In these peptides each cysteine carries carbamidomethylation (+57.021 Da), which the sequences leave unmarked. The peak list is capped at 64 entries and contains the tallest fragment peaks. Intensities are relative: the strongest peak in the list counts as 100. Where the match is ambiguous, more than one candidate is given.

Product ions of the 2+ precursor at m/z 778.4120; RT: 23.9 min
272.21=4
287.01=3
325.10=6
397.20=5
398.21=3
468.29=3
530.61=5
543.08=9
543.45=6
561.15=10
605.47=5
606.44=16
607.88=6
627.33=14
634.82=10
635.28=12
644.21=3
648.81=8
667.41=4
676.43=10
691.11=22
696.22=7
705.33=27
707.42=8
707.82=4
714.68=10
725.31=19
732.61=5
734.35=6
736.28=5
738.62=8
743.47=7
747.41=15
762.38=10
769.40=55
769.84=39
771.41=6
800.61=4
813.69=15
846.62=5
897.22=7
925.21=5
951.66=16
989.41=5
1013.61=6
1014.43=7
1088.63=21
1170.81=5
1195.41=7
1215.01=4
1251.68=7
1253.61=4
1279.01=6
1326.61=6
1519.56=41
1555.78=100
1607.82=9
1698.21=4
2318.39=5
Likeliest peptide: AAAEAETVHAHAHLK [0.99]
PTMs: none; Calculated mass: 1554.7903 Da; Mass error: +12.3 ppm; Share of listed intensity explained: 33%; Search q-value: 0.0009; Source protein: Rubrerythrin domain-containing protein (dnm_009940, A0A975GKX8); Measured neutral mass: 1554.809 Da; Order taken from the database: A3-E6, A12-L14
Annotated peaks:
272.21=4 [n/a]
287.01=3 [n/a]
325.10=6 [b4-H2O+]
397.20=5 [n/a]
398.21=3 [n/a]
468.29=3 [y4+]
530.61=5 [n/a]
543.08=9 [b6+]
543.45=6 [n/a]
561.15=10 [n/a]
605.47=5 [y5+]
606.44=16 [n/a]
607.88=6 [n/a]
627.33=14 [b7-NH3+]
634.82=10 [n/a]
635.28=12 [n/a]
644.21=3 [b7+]
648.81=8 [n/a]
667.41=4 [n/a]
676.43=10 [y6+]
691.11=22 [n/a]
696.22=7 [n/a]
705.33=27 [b14++]
707.42=8 [y13++]
707.82=4 [n/a]
714.68=10 [n/a]
725.31=19 [b8-H2O+]
732.61=5 [n/a]
734.35=6 [n/a]
736.28=5 [n/a]
738.62=8 [n/a]
743.47=7 [b8+]
747.41=15 [n/a]
762.38=10 [n/a]
769.40=55 [p-H2O++]
769.84=39 [n/a]
771.41=6 [n/a]
800.61=4 [n/a]
813.69=15 [y7+]
846.62=5 [n/a]
897.22=7 [n/a]
925.21=5 [n/a]
951.66=16 [b10+]
989.41=5 [n/a]
1013.61=6 [y9+]
1014.43=7 [n/a]
1088.63=21 [b11+]
1170.81=5 [n/a]
1195.41=7 [n/a]
1215.01=4 [n/a]
1251.68=7 [n/a]
1253.61=4 [n/a]
1279.01=6 [n/a]
1326.61=6 [n/a]
1519.56=41 [n/a]
1555.78=100 [n/a]
1607.82=9 [n/a]
1698.21=4 [n/a]
2318.39=5 [n/a]

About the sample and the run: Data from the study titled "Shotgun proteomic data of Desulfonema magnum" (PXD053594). Sample organism: Desulfonema magnum str. Montpellier. Digested with trypsin. The mass spectrometer was Bruker Daltonics amaZon series. The fragment scans are low resolution (about ±0.5 m/z).